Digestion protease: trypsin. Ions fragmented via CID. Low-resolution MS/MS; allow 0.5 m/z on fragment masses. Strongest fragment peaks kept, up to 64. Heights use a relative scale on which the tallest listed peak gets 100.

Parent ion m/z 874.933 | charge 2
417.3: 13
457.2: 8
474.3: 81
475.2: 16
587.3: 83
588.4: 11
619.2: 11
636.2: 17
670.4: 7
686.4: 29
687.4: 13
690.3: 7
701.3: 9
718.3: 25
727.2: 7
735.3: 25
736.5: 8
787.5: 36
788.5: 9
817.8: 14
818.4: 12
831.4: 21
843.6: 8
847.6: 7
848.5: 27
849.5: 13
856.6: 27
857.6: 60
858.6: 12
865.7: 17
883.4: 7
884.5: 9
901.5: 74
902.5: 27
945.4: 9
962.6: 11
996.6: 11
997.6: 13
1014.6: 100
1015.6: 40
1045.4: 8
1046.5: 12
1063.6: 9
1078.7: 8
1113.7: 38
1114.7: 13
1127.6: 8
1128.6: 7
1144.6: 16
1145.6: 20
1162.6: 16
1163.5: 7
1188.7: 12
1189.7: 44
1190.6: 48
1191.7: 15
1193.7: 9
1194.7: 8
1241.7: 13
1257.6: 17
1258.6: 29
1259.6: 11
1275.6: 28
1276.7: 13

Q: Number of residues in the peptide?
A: It contains 16 residues.

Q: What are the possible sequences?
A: YDDNQVLNTVIGGNAR
Confidence in the match: 99%

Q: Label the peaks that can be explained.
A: 417.3 is y4 | 457.2 is y5-NH3 | 474.3 is y5 | 475.2 is y5+i | 587.3 is y6 | 588.4 is y6+i | 619.2 is b5-NH3 | 636.2 is b5 | 686.4 is y7 | 687.4 is y7+i | 718.3 is b6-NH3 | 735.3 is b6 | 736.5 is b6+i | 787.5 is y8 | 788.5 is y8+i | 831.4 is b7-NH3 | 848.5 is b7 | 849.5 is b7+i | 883.4 is y9-H2O | 884.5 is y9-NH3 | 901.5 is y9 | 902.5 is y9+i | 945.4 is b8-NH3 | 962.6 is b8 | 996.6 is y10-H2O | 997.6 is y10-NH3 | 1014.6 is y10 | 1015.6 is y10+i | 1045.4 is b9-H2O | 1046.5 is b9-NH3 | 1063.6 is b9 | 1113.7 is y11 | 1114.7 is y11+i | 1144.6 is b10-H2O | 1145.6 is b10-NH3 | 1162.6 is b10 | 1163.5 is b10+i | 1241.7 is y12 | 1257.6 is b11-H2O | 1258.6 is b11-NH3 | 1259.6 is b11-NH3+i | 1275.6 is b11 | 1276.7 is b11+i

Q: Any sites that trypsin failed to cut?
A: No, none.